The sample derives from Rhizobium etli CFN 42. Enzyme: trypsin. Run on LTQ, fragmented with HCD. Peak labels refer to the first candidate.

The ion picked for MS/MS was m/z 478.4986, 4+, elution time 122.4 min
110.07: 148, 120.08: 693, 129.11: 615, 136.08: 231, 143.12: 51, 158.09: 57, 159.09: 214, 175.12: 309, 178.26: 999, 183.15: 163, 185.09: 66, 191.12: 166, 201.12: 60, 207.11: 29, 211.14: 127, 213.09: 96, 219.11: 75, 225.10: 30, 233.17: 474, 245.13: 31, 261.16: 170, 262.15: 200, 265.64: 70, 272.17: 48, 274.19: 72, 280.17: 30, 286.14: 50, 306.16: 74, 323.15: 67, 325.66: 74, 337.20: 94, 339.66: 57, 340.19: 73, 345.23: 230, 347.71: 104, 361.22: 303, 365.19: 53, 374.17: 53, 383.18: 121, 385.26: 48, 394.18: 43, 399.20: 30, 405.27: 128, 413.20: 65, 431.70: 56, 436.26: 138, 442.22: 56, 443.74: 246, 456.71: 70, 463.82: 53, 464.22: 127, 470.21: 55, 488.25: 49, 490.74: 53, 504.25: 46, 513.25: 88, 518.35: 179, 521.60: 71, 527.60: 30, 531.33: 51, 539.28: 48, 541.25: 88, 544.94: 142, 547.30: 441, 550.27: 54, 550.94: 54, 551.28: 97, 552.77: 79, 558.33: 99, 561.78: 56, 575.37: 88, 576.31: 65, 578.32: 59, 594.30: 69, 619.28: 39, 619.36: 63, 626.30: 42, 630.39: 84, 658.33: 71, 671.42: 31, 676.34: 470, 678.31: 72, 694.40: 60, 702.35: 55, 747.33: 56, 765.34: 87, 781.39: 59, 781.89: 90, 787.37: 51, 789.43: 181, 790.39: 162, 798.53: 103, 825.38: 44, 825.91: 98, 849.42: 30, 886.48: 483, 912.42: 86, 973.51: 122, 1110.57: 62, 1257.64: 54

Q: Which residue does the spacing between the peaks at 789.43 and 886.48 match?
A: Observed difference: 97.05. Matching residue: proline (P). Residue mass: 97.05.

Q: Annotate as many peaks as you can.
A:
  175.12 y1
  262.15 y2
  361.22 y3
  547.30 y4
  676.34 y5
  789.43 y6
  886.48 y7
  443.74 y7²⁺
  973.51 y8
  1110.57 y9
  1257.64 y10
  790.39 y14²⁺
  825.91 y15²⁺
  550.94 y15³⁺
  261.16 b2
  513.25 b10²⁺
  561.78 b11²⁺
  158.09 y1-NH3
  245.13 y2-NH3
  265.64 y4-NH3²⁺
  658.33 y5-H2O
  781.39 y14-H2O²⁺
  504.25 b10-H2O²⁺
  233.17 a2
  183.15 internal PL-CO
  185.09 internal SP
  191.12 internal FA-CO
  211.14 internal PL
  219.11 internal FA
  225.10 internal HS
  323.15 internal AGGH
  340.19 internal PLE
  413.20 internal GHAF
  110.07 imm H
  120.08 imm F
  159.09 imm W
  551.28 y15³⁺ isotope
  781.89 y14-H2O²⁺ isotope

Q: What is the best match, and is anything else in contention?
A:
1. IFAGGHAFHSPLEWVSR (prob. 99%)

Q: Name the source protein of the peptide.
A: Peptidase T (pepT, Q2K0P5), residues 373 to 389.